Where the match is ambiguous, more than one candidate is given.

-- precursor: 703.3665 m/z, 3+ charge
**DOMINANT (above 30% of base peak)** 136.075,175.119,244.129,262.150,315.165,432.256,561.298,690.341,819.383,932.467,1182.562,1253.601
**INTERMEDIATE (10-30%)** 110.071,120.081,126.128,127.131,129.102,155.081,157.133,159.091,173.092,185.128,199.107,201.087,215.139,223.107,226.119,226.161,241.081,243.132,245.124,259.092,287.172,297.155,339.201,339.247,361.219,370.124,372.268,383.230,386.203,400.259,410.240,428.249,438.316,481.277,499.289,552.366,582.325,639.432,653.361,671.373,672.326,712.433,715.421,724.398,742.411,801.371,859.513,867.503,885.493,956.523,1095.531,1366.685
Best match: SGVALATAAIASYLEEEAVSR (prob. 99%)
Theoretical neutral mass: 2107.0797 Da
Precursor mass error: -1.0 ppm
Intensity explained: 77%
Protein: biotin carboxylase (KCV87_34620, A0AA45R489)
Residues: 462-482
Organism: Actinosynnema pretiosum
Specificity: one end was not made by the enzyme
Order taken from the database: S1-V3, T7-A8
Peak labels: 175.119 is y1; 262.150 is y2; 361.219 is y3; 432.256 is y4; 561.298 is y5; 690.341 is y6; 819.383 is y7; 932.467 is y8; 1095.531 is y9; 1182.562 is y10; 1253.601 is y11; 1366.685 is y12; 244.129 is b3; 315.165 is b4; 428.249 is b5; 499.289 is b6; 671.373 is b8; 742.411 is b9; 245.124 is y2-17; 672.326 is y6-18; 801.371 is y7-18; 226.119 is b3-18; 297.155 is b4-18; 410.240 is b5-18; 481.277 is b6-18; 582.325 is b7-18; 653.361 is b8-18; 724.398 is b9-18; 287.172 is a4; 155.081 is internal AT-18; 157.133 is internal AL-28; 173.092 is internal AT; 185.128 is internal AL; 201.087 is internal EA; 215.139 is internal LE-28; 241.081 is internal EE-18; 243.132 is internal LE; 259.092 is internal EE; 136.075 is imm(Y)

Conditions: The sample was obtained from Actinosynnema pretiosum. Experimental condition: strain: ATCC 31280; material: mycelium cell lysate; genotype: wild type; extract: photoaffinity probe pull-down, streptavidin enrichment; tmt mix: dead-YNE control probe (126) and QG-YNE AP-3 probe (127). Enzyme used for proteolysis: trypsin. The instrument in this experiment was Orbitrap Fusion Lumos; ions were fragmented by HCD.